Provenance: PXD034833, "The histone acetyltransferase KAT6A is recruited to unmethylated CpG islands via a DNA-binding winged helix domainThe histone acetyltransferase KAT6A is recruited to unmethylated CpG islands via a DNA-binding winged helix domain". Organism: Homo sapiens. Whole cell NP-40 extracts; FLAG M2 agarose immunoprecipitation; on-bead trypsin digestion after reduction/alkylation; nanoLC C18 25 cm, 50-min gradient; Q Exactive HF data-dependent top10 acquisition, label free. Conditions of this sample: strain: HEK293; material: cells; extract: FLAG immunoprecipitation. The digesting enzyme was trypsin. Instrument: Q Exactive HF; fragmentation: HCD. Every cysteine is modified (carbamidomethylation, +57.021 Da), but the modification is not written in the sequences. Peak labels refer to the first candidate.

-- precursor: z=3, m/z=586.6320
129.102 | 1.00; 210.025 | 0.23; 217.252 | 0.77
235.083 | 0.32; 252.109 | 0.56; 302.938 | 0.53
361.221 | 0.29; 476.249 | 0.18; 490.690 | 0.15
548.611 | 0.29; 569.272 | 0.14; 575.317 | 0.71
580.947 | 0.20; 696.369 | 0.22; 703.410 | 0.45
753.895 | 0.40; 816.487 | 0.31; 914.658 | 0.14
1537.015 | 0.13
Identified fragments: {"y3": 361.221, "y4": 476.249, "y5": 575.317, "y6": 703.410, "y7": 816.487, "y13^2+": 696.369, "y14^2+": 753.895, "b2": 252.109, "b2-NH3": 235.083, "precursor-NH3^3+": 580.947}
Rank 1: NHDSQSSSVLKVDSVR 0.90
PTMs: none
Theoretical neutral mass: 1756.8704 Da
Precursor mass error: +2.1 ppm
Explained intensity: 52%
Backbone bonds with an ion: 7 of 15
Protein: DBF4-type zinc finger-containing protein 2 (ZDBF2, Q9HCK1)
Protein positions: 1784-1799
Species: Homo sapiens
Neutral mass: 1756.874 Da